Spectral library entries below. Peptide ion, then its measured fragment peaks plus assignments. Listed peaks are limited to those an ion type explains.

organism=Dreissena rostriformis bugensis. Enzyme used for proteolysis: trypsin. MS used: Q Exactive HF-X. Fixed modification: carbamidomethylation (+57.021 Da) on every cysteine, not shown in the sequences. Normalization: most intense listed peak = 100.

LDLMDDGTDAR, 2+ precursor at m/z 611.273
175.119 68 y1
201.123 64 a2
229.118 85 b2
246.156 98 y2
342.203 26 b3
519.246 51 y5
634.271 45 y6
749.305 100 y7
880.345 64 y8
993.427 30 y9
1108.465 23 y10
Match confidence: 0.99